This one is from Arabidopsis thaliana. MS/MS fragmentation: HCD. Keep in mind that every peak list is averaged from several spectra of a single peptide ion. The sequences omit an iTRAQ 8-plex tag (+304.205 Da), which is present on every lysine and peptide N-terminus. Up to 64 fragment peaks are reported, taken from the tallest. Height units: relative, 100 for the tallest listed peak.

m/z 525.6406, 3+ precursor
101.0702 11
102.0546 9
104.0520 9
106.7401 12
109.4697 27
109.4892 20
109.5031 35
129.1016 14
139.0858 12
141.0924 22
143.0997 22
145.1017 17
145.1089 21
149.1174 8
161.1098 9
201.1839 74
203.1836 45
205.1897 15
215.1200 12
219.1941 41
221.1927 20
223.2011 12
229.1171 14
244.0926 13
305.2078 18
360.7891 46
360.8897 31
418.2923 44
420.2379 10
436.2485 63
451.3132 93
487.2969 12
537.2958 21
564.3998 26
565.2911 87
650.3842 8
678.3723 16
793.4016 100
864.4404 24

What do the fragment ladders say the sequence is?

Precursor at m/z 525.6406 and 3+, hence neutral mass 1573.900 Da.

b ladder (N-terminus first), start = proton (1.007):
b1 436.2485: +435.2412 = M with the terminal +304.21
b2 565.2911: +129.0426 = E
b3 678.3723: +113.0812 = L/I
b4 793.4016: +115.0293 = D
b5 864.4404: +71.0388 = A
Subtracting water and the last b ion from MH+: 692.46 = a gap, left open

Putting the steps together: MELDA{692.46}. This is not a full sequence. L stands for leucine or isoleucine, which have the same mass.

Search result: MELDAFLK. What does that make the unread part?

692.46 = FLK[+304.2054] (calculated 692.453)
The peptide's calculated mass is 1573.900 Da.

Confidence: 0.99
Marked peaks:
E immonium: 102.0546
M immonium: 104.0520
int. LD: 229.1171
whole tag: 305.2078
b1: 436.2485
y1: 451.3132
a2: 537.2958
y2: 564.3998
b2: 565.2911
a3: 650.3842
b3: 678.3723
b4: 793.4016
b5: 864.4404